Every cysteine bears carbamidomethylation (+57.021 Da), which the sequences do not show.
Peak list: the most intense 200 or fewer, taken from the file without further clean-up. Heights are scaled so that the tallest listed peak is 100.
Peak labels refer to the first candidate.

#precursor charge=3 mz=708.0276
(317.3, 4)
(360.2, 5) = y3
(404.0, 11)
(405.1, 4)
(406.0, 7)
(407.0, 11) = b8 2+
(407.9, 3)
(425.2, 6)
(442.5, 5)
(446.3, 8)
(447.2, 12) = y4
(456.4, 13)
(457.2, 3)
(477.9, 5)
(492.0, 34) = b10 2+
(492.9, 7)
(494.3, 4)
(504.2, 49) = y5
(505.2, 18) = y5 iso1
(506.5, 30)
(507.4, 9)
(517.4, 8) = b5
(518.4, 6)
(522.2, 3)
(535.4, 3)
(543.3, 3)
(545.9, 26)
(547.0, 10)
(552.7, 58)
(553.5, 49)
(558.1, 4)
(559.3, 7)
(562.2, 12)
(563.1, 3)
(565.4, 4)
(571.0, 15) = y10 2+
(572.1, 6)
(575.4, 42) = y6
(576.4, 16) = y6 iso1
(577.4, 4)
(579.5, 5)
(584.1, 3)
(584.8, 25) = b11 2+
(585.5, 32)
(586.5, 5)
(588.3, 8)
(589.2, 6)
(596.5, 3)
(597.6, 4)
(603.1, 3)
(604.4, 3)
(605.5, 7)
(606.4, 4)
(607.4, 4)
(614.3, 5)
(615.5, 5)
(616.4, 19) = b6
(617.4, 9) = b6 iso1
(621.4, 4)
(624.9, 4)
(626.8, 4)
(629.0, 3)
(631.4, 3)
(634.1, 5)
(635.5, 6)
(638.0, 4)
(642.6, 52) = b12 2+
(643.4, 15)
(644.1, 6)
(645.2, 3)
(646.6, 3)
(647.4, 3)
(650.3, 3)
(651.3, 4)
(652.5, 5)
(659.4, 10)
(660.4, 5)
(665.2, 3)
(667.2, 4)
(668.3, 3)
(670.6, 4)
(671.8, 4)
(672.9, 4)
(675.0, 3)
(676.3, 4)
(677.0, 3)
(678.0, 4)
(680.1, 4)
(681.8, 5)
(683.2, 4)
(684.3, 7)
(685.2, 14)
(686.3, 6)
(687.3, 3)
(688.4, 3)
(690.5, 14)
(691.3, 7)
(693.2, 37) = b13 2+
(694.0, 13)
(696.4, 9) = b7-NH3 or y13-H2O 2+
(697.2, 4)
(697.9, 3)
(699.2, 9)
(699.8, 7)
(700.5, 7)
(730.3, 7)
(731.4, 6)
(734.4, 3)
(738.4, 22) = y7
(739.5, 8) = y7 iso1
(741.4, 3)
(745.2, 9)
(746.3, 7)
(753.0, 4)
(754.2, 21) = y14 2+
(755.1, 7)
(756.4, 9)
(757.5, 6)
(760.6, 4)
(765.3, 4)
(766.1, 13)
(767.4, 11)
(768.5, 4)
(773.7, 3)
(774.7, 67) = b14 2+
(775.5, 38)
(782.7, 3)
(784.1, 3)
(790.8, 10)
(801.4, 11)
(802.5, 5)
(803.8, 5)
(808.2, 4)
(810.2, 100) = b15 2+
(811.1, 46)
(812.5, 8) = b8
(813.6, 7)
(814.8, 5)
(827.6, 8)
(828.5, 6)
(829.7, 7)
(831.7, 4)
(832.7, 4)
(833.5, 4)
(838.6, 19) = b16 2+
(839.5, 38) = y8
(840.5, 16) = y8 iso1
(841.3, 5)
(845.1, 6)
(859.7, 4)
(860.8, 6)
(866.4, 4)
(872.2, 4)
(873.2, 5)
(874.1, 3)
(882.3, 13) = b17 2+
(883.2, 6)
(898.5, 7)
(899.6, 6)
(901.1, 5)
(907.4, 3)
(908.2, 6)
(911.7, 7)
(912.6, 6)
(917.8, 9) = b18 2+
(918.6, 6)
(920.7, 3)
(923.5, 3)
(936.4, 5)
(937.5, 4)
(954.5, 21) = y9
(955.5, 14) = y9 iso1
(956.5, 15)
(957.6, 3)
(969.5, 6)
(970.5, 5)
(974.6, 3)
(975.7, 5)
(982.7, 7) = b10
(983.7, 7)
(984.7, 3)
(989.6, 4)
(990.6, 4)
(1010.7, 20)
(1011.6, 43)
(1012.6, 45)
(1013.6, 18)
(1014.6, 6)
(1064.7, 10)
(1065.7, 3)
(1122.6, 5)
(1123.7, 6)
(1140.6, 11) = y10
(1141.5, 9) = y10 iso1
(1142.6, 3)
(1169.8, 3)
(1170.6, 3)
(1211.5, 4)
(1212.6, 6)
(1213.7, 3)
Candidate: GPKPHVPVVAWDTYAGSANR, secure, 99%
Mods: none
Theoretical neutral mass: 2121.0756 Da
Share of listed intensity explained: 37%
Bond coverage: 12 of 19
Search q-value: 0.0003
Protein match: Methanethiol oxidase (CHLRE_13g585000v5, A0A2K3D0M7)
Location: 283-302
Taxon: Chlamydomonas reinhardtii
Neutral mass: 2121.061 Da

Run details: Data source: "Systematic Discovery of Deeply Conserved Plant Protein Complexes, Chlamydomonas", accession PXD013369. Biological source: Chlamydomonas reinhardtii. Sample conditions: run type: fraction series; strain: UTEX 2337 (cell wall-less); material: whole cells; extract: nuclear extract (CelLytic PN kit); method: size exclusion fractionation (BioSep-SEC-s4000), Orbitrap Fusion; fraction: 34. Proteins were digested with trypsin. Fragment m/z values are accurate only to about 0.5.